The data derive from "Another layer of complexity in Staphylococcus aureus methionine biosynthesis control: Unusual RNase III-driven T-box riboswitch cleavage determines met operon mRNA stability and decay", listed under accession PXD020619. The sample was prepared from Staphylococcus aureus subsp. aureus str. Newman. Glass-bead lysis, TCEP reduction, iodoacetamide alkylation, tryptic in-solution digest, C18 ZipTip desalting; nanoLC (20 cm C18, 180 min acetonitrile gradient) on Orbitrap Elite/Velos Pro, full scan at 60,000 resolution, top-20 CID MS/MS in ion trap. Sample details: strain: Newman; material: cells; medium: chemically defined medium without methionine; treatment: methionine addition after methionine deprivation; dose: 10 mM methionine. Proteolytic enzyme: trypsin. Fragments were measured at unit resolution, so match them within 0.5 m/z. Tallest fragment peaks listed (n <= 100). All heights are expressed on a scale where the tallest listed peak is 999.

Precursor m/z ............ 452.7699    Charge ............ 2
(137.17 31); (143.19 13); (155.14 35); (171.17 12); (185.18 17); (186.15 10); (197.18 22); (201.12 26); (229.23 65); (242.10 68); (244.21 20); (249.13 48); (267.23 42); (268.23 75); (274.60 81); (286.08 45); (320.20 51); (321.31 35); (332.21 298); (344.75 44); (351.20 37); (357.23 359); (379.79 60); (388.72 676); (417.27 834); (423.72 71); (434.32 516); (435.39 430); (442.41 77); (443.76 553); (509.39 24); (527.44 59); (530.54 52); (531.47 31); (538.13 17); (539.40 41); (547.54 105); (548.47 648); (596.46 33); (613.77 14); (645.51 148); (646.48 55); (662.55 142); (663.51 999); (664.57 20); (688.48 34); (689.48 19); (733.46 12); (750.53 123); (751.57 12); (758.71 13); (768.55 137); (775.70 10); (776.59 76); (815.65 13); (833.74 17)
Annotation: 137.17 y1-H2O, 155.14 y1, 242.10 b3, 274.60 y4++, 321.31 y2, 332.21 y5++, 357.23 b4, 388.72 y6++, 417.27 y7++ or y3-H2O, 435.39 y3, 442.41 a5, 443.76 p-H2O++, 548.47 y4, 645.51 y5-H2O, 663.51 y5, 664.57 y5 13C, 750.53 b7, 751.57 b7 13C, 776.59 y6
Putative IDs:
* AGIDINR(+10)K(+8)	0.99
Mods: a heavy SILAC label on R7 and a heavy SILAC label on K8 | Formula: C25[13C]12H67N7[15N]6O12 | Matched intensity: 73% | Backbone bonds with an ion: 6 of 7 | Source protein: Large ribosomal subunit protein bL20 (rplT, A6QHL2) | Residues: 86-93 | Species: Staphylococcus aureus